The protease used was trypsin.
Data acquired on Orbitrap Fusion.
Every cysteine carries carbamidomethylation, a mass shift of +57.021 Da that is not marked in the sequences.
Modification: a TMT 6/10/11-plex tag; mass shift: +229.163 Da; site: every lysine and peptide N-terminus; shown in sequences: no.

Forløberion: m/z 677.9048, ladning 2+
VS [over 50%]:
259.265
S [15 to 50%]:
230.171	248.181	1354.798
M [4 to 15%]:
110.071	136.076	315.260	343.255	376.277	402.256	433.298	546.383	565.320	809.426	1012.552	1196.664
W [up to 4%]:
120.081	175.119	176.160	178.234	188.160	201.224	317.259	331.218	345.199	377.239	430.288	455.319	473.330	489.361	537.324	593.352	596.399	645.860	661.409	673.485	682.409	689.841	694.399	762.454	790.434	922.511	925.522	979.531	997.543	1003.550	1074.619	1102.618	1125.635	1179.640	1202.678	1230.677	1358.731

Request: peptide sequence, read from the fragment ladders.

The precursor m/z of 677.9048 at charge 2+ translates to a neutral mass of 1353.795 Da.

The y ladder begins at 19.018 (water plus a proton) and is read from the C-terminus:
y1 376.277: +357.259 = K(+229.16)
y2 433.298: +57.021 = G
y3 546.383: +113.085 = L/I
y4 661.409: +115.026 = D
y5 762.454: +101.045 = T
y6 925.522: +163.068 = Y
y7 1012.552: +87.030 = S
Gap between the last y ion and the whole peptide (MH+): 342.25 = L/I with the terminal +229.16

b series | from N-terminus | start H+ (1.007):
b1 343.255: +342.248 = L/I with the terminal +229.16
b2 430.288: +87.033 = S
b3 593.352: +163.064 = Y
b4 694.399: +101.047 = T
b5 809.426: +115.027 = D
b6 922.511: +113.085 = L/I
b7 979.531: +57.020 = G
How far from the last b ion to MH+ minus water? 357.26 = K(+229.16)

ISYTDLGK matches; calculated mass 1353.791 Da. These steps cannot tell L from I.

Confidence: almost certain
Ions assigned: 136.076 imm. Y, 230.171 cleaved tag, 315.260 a1+, 343.255 b1+, 376.277 y1+, 430.288 b2+, 433.298 y2+, 546.383 y3+, 593.352 b3+, 661.409 y4+, 694.399 b4+, 762.454 y5+, 809.426 b5+, 922.511 b6+, 925.522 y6+, 979.531 b7+, 1012.552 y7+, 1354.798 precursor+